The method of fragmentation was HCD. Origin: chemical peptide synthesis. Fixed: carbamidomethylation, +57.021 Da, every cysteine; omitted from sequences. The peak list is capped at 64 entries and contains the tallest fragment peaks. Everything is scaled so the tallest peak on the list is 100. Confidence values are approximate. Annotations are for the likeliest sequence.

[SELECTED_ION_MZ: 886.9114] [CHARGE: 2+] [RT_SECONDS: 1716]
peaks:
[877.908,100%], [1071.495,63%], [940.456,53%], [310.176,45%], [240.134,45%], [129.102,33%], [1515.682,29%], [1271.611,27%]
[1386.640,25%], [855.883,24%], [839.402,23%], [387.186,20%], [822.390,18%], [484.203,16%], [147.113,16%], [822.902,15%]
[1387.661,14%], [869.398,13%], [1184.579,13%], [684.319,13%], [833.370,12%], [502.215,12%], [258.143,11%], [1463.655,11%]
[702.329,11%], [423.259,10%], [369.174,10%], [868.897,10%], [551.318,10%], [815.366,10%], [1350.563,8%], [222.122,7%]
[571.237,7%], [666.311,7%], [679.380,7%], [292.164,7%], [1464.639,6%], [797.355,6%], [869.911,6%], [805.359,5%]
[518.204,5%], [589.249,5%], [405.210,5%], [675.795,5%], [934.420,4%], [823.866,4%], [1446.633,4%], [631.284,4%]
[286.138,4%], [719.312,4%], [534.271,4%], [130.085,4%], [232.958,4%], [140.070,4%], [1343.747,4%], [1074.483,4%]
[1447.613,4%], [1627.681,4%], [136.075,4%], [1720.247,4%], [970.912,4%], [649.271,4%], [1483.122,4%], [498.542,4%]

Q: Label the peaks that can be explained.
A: 147.113 [y(1)], 310.176 [y(2)], 423.259 [y(3)], 551.318 [y(4)], 679.380 [y(5)], 839.402 [y(6)], 940.456 [y(7)], 1071.495 [y(8)], 1184.579 [y(9)], 1271.611 [y(10)], 1386.640 [y(11)], 1515.682 [y(12)], 822.390 [y(13)++], 258.143 [b(2)], 387.186 [b(3)], 502.215 [b(4)], 589.249 [b(5)], 702.329 [b(6)], 833.370 [b(7)], 934.420 [b(8)], 1350.563 [b(11)], 1463.655 [b(12)], 129.102 [y(1)-H2O], 130.085 [y(1)-NH3], 292.164 [y(2)-H2O], 240.134 [b(2)-H2O], 369.174 [b(3)-H2O], 484.203 [b(4)-H2O], 571.237 [b(5)-H2O], 684.319 [b(6)-H2O], 815.366 [b(7)-H2O], 1446.633 [b(12)-NH3], 877.908 [prec-H2O++], 405.210 [internal-QIY], 518.204 [internal-TCQQ], 136.075 [Y immonium]

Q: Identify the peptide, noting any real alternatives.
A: EKEDSLMTCQQIYK
Confidence in the match: 0.99

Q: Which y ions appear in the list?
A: y1, y2, y3, y4, y5, y6, y7, y8, y9, y10, y11, y12 and y13.

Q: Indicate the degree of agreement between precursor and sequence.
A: The theoretical value, m/z 886.9133, yields a relative error of -2.2 ppm.